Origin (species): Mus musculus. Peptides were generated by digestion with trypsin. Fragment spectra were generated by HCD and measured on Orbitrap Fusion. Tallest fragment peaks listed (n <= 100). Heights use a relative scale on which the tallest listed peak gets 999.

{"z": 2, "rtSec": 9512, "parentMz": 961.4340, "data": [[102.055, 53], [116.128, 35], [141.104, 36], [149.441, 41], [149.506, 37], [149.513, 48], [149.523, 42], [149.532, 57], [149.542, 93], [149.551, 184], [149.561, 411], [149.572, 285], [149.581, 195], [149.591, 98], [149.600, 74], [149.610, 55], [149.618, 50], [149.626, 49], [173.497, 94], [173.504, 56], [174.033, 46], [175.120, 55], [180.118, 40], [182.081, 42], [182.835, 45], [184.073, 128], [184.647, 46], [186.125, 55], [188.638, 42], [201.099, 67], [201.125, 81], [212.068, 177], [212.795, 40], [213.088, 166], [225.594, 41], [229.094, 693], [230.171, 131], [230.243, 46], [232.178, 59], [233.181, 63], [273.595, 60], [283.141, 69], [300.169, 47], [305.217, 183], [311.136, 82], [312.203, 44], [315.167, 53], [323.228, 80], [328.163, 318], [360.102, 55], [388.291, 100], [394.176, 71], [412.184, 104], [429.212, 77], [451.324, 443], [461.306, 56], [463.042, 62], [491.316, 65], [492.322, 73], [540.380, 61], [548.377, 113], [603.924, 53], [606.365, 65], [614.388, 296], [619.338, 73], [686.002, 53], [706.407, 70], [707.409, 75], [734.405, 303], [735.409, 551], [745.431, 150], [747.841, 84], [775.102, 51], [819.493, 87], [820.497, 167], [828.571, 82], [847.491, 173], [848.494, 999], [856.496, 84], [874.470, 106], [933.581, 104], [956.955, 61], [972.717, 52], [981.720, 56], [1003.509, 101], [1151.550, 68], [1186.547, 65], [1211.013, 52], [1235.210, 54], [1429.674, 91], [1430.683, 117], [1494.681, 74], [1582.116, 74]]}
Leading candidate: NNVTPDMM[Oxidation]EEMYK[TMTpro]
How sure: 0.60
Other contenders: NNVTPDM[Oxidation]MEEMYK[TMTpro] (0.40)
The doubt is over which residue is modified.
Protein match: Large ribosomal subunit protein uL18 (Rpl5, P47962)
Protein's organism: Mus musculus
Peak labels for the first candidate: imm. E (102.055) | a2 (201.099) | b2-NH3 (212.068) | b2 (229.094) | a3 (300.169) | intact tag (305.217) | b3-NH3 (311.136) | NVT internal (315.167) | b3 (328.163) | b4-NH3 (412.184) | b4 (429.212) | y1 (451.324) | y2 (614.388) | y3 (745.431) | y4 (874.470) | y5 (1003.509) | y9-CH4SO (1429.674) | y9-CH4SO iso1 (1430.683)